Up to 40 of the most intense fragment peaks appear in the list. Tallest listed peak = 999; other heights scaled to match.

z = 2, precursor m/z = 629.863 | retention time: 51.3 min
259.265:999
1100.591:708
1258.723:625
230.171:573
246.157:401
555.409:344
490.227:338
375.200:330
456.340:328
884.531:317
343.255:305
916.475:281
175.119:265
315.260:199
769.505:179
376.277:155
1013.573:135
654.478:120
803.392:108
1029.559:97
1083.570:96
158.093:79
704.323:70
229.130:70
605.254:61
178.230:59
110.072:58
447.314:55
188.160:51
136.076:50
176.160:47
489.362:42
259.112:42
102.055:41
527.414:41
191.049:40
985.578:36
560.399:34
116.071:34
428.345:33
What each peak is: y1 (175.119), y2 (246.157), y3 (375.200), y4 (490.227), y5 (605.254), y6 (704.323), y7 (803.392), y8 (916.475), b1 (343.255), b2 (456.340), b3 (555.409), b4 (654.478), b5 (769.505), b6 (884.531), b7 (1013.573), y1-NH3 (158.093), y2-NH3 (229.130), a1 (315.260), a2 (428.345), a3 (527.414), a7 (985.578), parent (1258.723), immonium E (102.055), whole tag (230.171)
Likeliest peptide: (tmt)-ILVVDDEAR
How sure: 99%
Could also be: none in contention
Cleavages seen: 8 of 8
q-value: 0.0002
From protein: Transcriptional regulatory protein ResD (resD, P35163)
Neutral mass: 1257.711 Da

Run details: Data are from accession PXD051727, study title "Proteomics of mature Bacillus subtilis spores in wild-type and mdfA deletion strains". The sample was prepared from Bacillus subtilis PY79. Recorded for this sample: strain: PY79; material: mature spores; extract: high pH reversed-phase peptide fraction; fraction: 1. Proteolysis was carried out with trypsin. Instrument | Orbitrap Fusion.